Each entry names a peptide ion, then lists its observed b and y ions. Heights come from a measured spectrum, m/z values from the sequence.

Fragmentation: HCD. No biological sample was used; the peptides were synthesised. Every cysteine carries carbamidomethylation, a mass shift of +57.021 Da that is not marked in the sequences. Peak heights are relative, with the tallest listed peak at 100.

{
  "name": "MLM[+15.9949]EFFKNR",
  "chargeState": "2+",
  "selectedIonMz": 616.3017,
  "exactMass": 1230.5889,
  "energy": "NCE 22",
  "peak_mz": [175.119, 245.132, 289.162, 392.167, 417.257, 494.239, 521.210, 550.781, 564.325, 668.278, 711.394, 815.347, 840.436, 943.442, 987.472, 1100.556],
  "intensity": [9, 24, 23, 9, 17, 100, 13, 48, 22, 9, 23, 7, 38, 6, 31, 7],
  "label": ["y1", "b2", "y2", "b3", "y3", "y7++", "b4", "y8++", "y4", "b5", "y5", "b6", "y6", "b7", "y7", "y8"]
}

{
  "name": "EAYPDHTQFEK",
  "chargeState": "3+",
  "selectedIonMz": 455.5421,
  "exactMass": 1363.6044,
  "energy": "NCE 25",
  "peak_mz": [147.113, 201.087, 212.116, 276.155, 326.669, 364.150, 395.198, 423.224, 452.712, 501.238, 551.282, 582.770, 618.288, 652.330, 789.389, 904.416, 1001.469],
  "intensity": [3, 2, 1, 1, 1, 1, 6, 2, 8, 100, 1, 14, 1, 3, 3, 2, 1],
  "label": ["y1", "b2", "y3++", "y2", "y5++", "b3", "y6++", "y3", "y7++", "y8++", "y4", "y9++", "y10++", "y5", "y6", "y7", "y8"]
}

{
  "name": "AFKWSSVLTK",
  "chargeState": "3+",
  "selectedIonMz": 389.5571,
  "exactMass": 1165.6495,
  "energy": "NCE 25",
  "peak_mz": [147.113, 181.126, 219.113, 230.660, 248.160, 267.147, 274.176, 310.663, 317.692, 347.208, 354.179, 361.245, 410.732, 460.313, 474.779, 533.287, 547.345, 548.313, 620.319, 634.377, 707.351, 806.420, 820.456, 919.504, 948.551],
  "intensity": [33, 7, 12, 6, 57, 2, 2, 2, 1, 3, 3, 100, 1, 36, 72, 7, 26, 52, 7, 26, 24, 6, 58, 1, 1],
  "label": ["y1", "y3++", "b2", "y4++", "y2", "b4++", "y5++", "b5++", "y6++", "b3", "b6++", "y3", "y7++", "y4", "y8++", "b4", "y5", "y9++", "b5", "y6", "b6", "b7", "y7", "b8", "y8"]
}